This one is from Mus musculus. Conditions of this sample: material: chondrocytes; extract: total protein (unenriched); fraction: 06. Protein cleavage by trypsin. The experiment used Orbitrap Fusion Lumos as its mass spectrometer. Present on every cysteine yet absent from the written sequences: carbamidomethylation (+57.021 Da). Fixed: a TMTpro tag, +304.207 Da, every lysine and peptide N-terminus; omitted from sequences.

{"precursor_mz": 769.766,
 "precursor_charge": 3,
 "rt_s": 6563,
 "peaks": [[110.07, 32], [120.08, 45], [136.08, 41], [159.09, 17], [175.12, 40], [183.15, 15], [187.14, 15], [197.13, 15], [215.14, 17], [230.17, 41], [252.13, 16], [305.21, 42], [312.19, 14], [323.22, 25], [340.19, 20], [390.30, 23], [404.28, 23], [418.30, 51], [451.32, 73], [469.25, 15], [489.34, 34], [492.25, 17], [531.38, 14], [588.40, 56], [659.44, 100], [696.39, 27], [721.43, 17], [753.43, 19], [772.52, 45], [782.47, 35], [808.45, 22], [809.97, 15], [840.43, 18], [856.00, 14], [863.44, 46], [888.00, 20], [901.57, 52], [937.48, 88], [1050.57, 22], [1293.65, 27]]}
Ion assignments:
* 110.07 = immonium H
* 175.12 = y1
* 305.21 = whole tag
* 390.30 = a1
* 418.30 = b1
* 469.25 = y8 2+
* 489.34 = b2
* 588.40 = b3
* 659.44 = b4
* 772.52 = b5
* 840.43 = y7
* 901.57 = b6
* 937.48 = y8
* 1050.57 = y9
* 1293.65 = y12
Hits:
1) IAVALEIGADLPSNHVIDR	90%
Modifications: only the fixed ones
Matched intensity: 51%
Protein: Protein arginine N-methyltransferase 5 (Prmt5, Q8CIG8)
Taxon: Mus musculus
Measured neutral mass: 2306.276 Da
Order not fixed by the main ion series: G8-D10, S13-D18